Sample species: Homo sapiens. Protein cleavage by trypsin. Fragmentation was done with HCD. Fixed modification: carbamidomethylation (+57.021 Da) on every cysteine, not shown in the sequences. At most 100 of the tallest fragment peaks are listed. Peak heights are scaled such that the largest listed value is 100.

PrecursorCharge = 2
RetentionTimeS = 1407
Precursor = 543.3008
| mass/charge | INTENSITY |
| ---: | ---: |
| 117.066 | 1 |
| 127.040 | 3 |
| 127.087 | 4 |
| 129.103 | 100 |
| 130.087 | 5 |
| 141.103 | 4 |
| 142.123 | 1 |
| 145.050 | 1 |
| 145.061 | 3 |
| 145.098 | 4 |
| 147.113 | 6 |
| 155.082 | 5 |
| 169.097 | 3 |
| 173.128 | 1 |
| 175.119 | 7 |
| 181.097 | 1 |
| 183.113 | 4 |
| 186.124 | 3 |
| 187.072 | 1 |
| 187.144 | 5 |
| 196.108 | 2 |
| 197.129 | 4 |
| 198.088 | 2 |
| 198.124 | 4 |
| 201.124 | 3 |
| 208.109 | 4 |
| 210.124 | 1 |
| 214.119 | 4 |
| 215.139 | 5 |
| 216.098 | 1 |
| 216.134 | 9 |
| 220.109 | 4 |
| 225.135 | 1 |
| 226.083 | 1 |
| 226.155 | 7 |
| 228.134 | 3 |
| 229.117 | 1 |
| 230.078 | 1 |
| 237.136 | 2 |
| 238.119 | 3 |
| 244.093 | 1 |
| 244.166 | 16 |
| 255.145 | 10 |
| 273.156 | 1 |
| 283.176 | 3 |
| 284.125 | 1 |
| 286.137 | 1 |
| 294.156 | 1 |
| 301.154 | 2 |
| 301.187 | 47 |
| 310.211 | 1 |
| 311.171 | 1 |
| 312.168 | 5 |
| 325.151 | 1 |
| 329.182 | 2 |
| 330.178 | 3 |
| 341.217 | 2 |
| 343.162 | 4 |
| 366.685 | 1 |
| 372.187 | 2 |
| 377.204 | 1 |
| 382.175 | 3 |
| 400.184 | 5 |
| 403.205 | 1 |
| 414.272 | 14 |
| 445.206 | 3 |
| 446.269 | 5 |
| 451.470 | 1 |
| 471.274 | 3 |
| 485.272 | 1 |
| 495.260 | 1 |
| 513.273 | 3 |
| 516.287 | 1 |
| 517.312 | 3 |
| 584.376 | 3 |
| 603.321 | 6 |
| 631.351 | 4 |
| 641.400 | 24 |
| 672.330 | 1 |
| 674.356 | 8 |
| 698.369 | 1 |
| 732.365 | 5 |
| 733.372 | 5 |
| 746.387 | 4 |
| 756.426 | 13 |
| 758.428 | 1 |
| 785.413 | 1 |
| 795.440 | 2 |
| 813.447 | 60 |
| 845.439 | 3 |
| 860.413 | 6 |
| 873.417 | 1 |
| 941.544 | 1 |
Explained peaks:
- 147.113: y1
- 244.166: y2
- 301.187: y3
- 414.272: y4
- 584.376: y6
- 641.400: y7
- 756.426: y8
- 813.447: y9
- 941.544: y10
- 471.274: y10++
- 145.061: b2
- 273.156: b3
- 330.178: b4
- 445.206: b5
- 672.330: b8
- 785.413: b9
- 129.103: y1-H2O
- 130.087: y1-NH3
- 226.155: y2-H2O
- 283.176: y3-H2O
- 795.440: y9-H2O
- 255.145: b3-H2O
- 312.168: b4-H2O
- 117.066: a2
- 127.087: int. GP-CO
- 155.082: int. GP
- 186.124: int. KG
- 198.124: int. SK-H2O
- 216.134: int. SK
- 228.134: int. GGL
- 230.078: int. GDG
- 301.154: int. KGD
- 341.217: int. GGLI
- 343.162: int. DGGL
Rank 1: GSKGDGGLIGPK 0.99
Modified residues: none; Elemental formula: C46H80N14O16; Precursor error: -0.6 ppm; Matched intensity: 71%; Backbone bonds with an ion: 9 of 11; From protein: Macrophage receptor MARCO (MARCO, Q9UEW3); Residues: 229-240; Taxon: Homo sapiens